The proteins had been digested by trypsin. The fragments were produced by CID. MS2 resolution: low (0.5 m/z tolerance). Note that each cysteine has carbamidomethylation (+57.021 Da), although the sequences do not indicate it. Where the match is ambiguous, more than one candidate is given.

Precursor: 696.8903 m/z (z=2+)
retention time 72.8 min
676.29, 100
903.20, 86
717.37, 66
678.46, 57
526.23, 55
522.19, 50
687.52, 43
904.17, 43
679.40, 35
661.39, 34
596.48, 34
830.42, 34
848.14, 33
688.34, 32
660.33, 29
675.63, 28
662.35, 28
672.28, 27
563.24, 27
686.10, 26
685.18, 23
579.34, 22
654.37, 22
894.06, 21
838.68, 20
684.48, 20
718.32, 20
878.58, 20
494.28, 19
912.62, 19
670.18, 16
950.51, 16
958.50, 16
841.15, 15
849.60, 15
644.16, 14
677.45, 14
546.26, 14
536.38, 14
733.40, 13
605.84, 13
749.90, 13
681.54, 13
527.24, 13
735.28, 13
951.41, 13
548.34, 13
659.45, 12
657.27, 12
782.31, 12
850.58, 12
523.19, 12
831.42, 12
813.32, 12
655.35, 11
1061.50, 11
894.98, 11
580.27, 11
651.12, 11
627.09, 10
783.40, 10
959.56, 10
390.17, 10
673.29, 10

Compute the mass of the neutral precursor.
1391.766 Da, found by subtracting 1.00728 from the m/z and multiplying the difference by 2.

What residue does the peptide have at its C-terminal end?
It is lysine (K).

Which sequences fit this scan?
1) (pyro)-QPILQLGPSESLK (secure)

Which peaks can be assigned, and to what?
b6 = 676.29 | y7 = 717.37 | prec-H2O^2 = 687.52 | y8 = 830.42 | y6 = 660.33 | y5 or b5 = 563.24 | y7 iso1 = 718.32 | y9 = 958.50 | b6 iso1 = 677.45 | b5-NH3 or y5-NH3 = 546.26 | y10^2 = 536.38 | b7 = 733.40 | y8 iso1 = 831.42 | y9 iso1 = 959.56

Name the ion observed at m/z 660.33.
mz=660.33; ion=y6; description=the last 6 residues (PSESLK), charge 1+